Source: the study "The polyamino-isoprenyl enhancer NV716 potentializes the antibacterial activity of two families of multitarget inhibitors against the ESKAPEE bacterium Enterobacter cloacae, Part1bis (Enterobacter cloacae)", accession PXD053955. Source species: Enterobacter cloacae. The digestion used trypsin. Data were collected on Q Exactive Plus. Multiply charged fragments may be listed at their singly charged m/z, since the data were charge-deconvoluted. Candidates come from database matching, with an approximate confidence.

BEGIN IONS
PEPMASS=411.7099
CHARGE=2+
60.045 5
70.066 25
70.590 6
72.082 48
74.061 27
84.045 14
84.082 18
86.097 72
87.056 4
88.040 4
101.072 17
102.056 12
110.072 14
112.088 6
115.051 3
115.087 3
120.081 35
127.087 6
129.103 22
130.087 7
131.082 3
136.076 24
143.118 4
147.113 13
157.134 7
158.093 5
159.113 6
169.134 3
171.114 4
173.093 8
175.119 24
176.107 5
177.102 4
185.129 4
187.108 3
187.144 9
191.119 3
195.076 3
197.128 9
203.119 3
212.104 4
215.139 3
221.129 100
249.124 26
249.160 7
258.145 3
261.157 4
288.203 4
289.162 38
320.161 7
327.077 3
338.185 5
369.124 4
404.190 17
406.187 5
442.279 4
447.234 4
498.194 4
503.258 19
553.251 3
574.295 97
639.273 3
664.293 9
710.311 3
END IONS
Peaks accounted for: 175.119 = y1, 289.162 = y3, 404.190 = y4, 503.258 = y5, 574.295 = y6, 249.124 = b2, 320.161 = b3, 158.093 = y1-NH3, 74.061 = a1, 221.129 = a2, 87.056 = internal GG-CO, 115.051 = internal GG, 143.118 = internal AV-CO, 171.114 = internal AV, 72.082 = imm V, 88.040 = imm D, 112.088 = imm R-NH3, 120.081 = imm F
Possible peptides:
1. TFAVDGGR, 98%
PTMs: none | Molecular formula: C35H55N11O12 | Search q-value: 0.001 | Precursor neutral mass: 821.405 Da